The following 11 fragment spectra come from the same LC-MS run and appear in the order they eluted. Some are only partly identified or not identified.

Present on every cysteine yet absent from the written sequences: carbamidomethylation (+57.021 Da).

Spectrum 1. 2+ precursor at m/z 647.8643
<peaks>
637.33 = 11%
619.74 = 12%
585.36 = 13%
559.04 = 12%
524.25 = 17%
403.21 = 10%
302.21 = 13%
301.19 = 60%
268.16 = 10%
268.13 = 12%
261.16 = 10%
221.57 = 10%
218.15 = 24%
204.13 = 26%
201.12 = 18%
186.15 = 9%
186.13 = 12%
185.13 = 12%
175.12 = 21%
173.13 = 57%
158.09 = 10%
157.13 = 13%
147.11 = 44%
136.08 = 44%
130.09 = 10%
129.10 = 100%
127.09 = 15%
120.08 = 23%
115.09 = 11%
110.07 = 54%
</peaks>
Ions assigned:
| m/z | ion |
|---|---|
| 129.10 | y1-H2O |
| 301.19 | y3 |
| 173.13 | a2 |
| 110.07 | imm(H) |
| 147.11 | y1 |
| 204.13 | y2 |
| 201.12 | b2 |
| 524.25 | b5 |
| 186.13 | y2-H2O |
| 637.33 | b6 |
| 130.09 | y1-NH3 |
Proposed peptides: {"TVDAHLVVGTPGK picked at isotope +1": "very strong"}
Molecular formula: C57H96N16O18
Backbone bonds with an ion: 6 of 12
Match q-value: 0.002
Source protein: RNA helicase (PTTT1_LOCUS40866, A0A8J9TUN7)
Observed mass: 1293.714 Da (M+1 peak)

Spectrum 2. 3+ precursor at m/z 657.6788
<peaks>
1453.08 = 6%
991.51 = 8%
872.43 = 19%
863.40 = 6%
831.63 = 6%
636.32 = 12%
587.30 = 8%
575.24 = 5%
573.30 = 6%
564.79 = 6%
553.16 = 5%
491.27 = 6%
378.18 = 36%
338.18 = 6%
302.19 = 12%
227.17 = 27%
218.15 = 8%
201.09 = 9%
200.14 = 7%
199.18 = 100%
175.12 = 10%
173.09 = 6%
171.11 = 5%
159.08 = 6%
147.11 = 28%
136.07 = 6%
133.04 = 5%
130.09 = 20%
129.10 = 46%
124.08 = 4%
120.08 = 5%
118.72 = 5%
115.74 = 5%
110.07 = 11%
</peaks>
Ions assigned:
| m/z | ion |
|---|---|
| 199.18 | a2 |
| 129.10 | y1-H2O |
| 378.18 | y3 |
| 147.11 | y1 |
| 227.17 | b2 |
| 130.09 | y1-NH3 |
| 110.07 | imm(H) |
| 201.09 | internal AE |
| 991.51 | y10 |
| 218.15 | y2 |
| 200.14 | y2-H2O |
| 159.08 | internal TG |
| 173.09 | internal AT |
| 564.79 | y11++ |
| 863.40 | y18-NH3++ |
| 491.27 | y4 |
| 133.04 | imm(C(cam)) |
| 171.11 | internal VA |
Proposed peptides: {"IIAETGAGQHGVATATICAK picked at isotope +2": "strong"}
Molecular formula: C83H141N25O28S
Backbone bonds with an ion: 7 of 19
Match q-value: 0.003
Source protein: tryptophan synthase (PTTT1_LOCUS4476, A0A8J9X0N1)
Observed mass: 1970.015 Da (M+2 peak)

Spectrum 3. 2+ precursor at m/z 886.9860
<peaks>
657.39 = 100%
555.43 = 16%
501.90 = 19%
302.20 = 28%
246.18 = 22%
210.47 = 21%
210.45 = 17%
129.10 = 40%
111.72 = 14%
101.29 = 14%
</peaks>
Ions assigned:
| m/z | ion |
|---|---|
| 657.39 | y7 |
| 129.10 | y1-H2O |
| 246.18 | y2 |
Proposed peptides: {"KVAEGVDAM[+15.9949]VVPGSGLVK picked at isotope +1": "weak"}
Observed mass: 1771.957 Da (M+1 peak)

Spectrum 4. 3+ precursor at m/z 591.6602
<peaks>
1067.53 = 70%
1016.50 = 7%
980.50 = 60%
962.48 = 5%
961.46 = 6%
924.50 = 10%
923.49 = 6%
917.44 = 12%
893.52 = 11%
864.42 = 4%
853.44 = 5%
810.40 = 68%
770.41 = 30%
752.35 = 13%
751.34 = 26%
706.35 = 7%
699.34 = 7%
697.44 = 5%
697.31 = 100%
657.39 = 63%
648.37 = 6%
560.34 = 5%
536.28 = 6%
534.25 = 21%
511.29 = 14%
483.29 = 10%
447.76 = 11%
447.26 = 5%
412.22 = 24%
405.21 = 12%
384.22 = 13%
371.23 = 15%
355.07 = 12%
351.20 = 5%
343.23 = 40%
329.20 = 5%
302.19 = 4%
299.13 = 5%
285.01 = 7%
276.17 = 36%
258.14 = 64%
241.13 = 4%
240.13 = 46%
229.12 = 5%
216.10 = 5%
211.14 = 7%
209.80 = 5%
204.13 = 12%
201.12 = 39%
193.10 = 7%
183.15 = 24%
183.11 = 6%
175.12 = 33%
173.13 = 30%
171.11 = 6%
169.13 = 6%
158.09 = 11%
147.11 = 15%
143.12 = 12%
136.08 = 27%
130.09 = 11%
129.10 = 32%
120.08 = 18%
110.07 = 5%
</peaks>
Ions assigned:
| m/z | ion |
|---|---|
| 657.39 | y7 |
| 129.10 | y1-H2O |
| 770.41 | b8 |
| 147.11 | y1 |
| 917.44 | b9 |
| 130.09 | y1-NH3 |
| 1016.50 | b10 |
| 211.14 | b2-NH3 |
| 853.44 | b9-CH4SO |
| 329.20 | y7++ |
| 560.34 | y6 |
Proposed peptides: {"KVAEGVDAM[+15.9949]VVPGSGLVK picked at isotope +1": "strong"}
Molecular formula: C77H134N20O25S
Backbone bonds with an ion: 6 of 17
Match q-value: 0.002
Source protein: 3-isopropylmalate dehydratase (PTTT1_LOCUS3400, A0A8J9RZE3)
Observed mass: 1771.959 Da (M+1 peak)

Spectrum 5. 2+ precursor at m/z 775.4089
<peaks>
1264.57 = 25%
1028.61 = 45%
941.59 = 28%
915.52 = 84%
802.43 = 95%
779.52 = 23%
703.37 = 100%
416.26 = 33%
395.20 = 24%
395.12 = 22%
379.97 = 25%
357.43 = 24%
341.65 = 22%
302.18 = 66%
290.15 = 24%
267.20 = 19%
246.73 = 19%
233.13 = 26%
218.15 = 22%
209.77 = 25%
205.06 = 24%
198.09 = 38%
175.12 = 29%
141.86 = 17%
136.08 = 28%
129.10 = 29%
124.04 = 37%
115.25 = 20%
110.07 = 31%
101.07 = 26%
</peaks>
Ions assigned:
| m/z | ion |
|---|---|
| 703.37 | y7 |
| 802.43 | y8 |
| 915.52 | y9 |
| 1028.61 | y10 |
| 416.26 | y4 |
| 175.12 | y1 |
| 101.07 | imm(Q) |
| 205.06 | b2 |
Proposed peptides: {"GM[+15.9949]QSTLLVATDVAAR picked at isotope +1": "very strong"}
Molecular formula: C64H113N19O23S
Backbone bonds with an ion: 7 of 14
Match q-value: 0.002
Source protein: Helicase C-terminal domain-containing protein (PTTT1_LOCUS5046, A0A8J9X348)
Observed mass: 1548.803 Da (M+1 peak)

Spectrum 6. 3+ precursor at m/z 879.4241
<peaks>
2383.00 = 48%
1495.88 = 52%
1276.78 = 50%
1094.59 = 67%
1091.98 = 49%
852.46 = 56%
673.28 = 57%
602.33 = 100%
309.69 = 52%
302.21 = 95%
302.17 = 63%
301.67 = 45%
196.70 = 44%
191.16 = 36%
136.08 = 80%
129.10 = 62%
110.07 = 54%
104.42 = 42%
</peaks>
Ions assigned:
| m/z | ion |
|---|---|
| 602.33 | y5 |
| 1094.59 | y9 |
| 302.17 | y5++ isotope |
| 852.46 | y7 |
| 110.07 | imm(H) |
| 301.67 | y5++ |
Proposed peptides: {"SEM[+15.9949]FSTAVDNQTNVEIHILQGER picked at isotope +2": "weak"}
Observed mass: 2635.250 Da (M+2 peak)

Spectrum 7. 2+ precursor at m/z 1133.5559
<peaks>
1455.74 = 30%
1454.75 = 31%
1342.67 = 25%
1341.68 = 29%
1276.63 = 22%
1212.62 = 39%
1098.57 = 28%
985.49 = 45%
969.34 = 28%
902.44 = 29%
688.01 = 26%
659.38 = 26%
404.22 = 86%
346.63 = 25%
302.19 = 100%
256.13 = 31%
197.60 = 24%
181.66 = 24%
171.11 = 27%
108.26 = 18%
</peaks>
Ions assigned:
| m/z | ion |
|---|---|
| 404.22 | y4 |
| 256.13 | b3 |
| 1454.75 | y14-CH4SO |
| 1341.68 | y13-CH4SO |
| 171.11 | a2 |
| 659.38 | y7 |
| 1276.63 | y12 |
Proposed peptides: {"TPGFSGAQLENLM[+15.9949]NEAAISAAR picked at isotope +2": "weak"}
Observed mass: 2265.097 Da (M+2 peak)

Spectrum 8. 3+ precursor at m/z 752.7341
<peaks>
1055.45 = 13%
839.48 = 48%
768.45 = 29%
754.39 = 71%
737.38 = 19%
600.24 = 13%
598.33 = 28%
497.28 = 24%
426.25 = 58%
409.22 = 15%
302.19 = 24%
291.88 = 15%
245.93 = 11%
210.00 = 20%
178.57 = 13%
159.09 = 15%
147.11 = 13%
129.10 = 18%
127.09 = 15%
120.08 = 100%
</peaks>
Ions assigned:
| m/z | ion |
|---|---|
| 120.08 | imm(F) |
| 426.25 | y4 |
| 839.48 | y9 |
| 768.45 | y8 |
| 598.33 | y6 |
| 497.28 | y5 |
| 409.22 | y4-NH3 |
Proposed peptides: {"EYGDPNKPVVGFIAGLTAPPGR picked at isotope +1": "weak"}
Observed mass: 2255.180 Da (M+1 peak)

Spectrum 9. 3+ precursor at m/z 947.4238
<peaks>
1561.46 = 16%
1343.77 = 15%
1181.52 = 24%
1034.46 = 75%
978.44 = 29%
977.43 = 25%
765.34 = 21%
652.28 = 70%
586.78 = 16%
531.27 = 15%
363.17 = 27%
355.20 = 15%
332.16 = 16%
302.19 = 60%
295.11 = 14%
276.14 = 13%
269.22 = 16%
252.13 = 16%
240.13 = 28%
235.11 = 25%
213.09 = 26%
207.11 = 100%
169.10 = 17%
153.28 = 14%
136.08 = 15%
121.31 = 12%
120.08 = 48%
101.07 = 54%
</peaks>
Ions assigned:
| m/z | ion |
|---|---|
| 207.11 | a2 |
| 1034.46 | y10 |
| 652.28 | y6 |
| 101.07 | imm(Q) |
| 120.08 | imm(F) |
| 978.44 | y9 isotope |
| 240.13 | internal PAA |
| 363.17 | b3 |
| 213.09 | internal PD |
| 235.11 | b2 |
| 977.43 | y9 |
| 1181.52 | y11 |
| 765.34 | y7 |
| 169.10 | internal PA |
| 332.16 | internal PYA |
| 531.27 | b5 |
| 136.08 | imm(Y) |
| 295.11 | internal M[+15.9949]F |
| 276.14 | internal FQ |
Proposed peptides: {"SFQPAAFGGESPYAVM[+15.9949]FGPDICGSSNK picked at isotope +3": "strong"}
Molecular formula: C125H181N31O41S2
Backbone bonds with an ion: 8 of 26
Source protein: Calreticulin (PHATRDRAFT_41172, B7GDH4)
Observed mass: 2839.250 Da (M+3 peak)

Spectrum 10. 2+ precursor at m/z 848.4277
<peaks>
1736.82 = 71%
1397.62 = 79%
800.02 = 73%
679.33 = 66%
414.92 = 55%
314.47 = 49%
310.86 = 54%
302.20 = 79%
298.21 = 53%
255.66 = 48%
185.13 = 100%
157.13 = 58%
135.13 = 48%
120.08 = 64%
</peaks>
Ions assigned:
| m/z | ion |
|---|---|
| 185.13 | b2 |
| 1397.62 | y12 |
| 679.33 | y6 |
| 120.08 | imm(F) |
| 157.13 | a2 |
| 298.21 | b3 |
Proposed peptides: {"AIIFIDEVDSLCGSR picked at isotope +1": "weak"}
Observed mass: 1694.841 Da (M+1 peak)

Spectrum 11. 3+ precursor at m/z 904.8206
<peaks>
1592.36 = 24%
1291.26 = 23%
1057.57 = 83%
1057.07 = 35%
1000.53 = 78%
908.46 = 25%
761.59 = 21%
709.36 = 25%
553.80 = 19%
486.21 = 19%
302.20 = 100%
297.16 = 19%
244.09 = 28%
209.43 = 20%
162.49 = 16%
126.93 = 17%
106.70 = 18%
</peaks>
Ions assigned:
| m/z | ion |
|---|---|
| 1057.57 | y19++ isotope |
| 1000.53 | y18++ |
| 1057.07 | y19++ |
| 908.46 | y16++ |
| 709.36 | y12++ |
| 486.21 | b4 |
Proposed peptides: {"ELQDIIAILGIDELSEEDRLTVAR picked at isotope +1": "weak"}
Observed mass: 2711.440 Da (M+1 peak)

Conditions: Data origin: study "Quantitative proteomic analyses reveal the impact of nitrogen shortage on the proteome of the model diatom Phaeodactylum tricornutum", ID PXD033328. The sample was taken from Phaeodactylum tricornutum. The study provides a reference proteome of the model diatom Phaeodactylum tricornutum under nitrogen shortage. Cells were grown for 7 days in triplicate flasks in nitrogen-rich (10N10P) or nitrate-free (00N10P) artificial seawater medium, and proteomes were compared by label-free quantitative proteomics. Sample details: strain: Pt1 CCMP2561; material: cells; time: 7 days. Cleavage enzyme: trypsin. The instrument in this experiment was Q Exactive HF; ions were fragmented by HCD.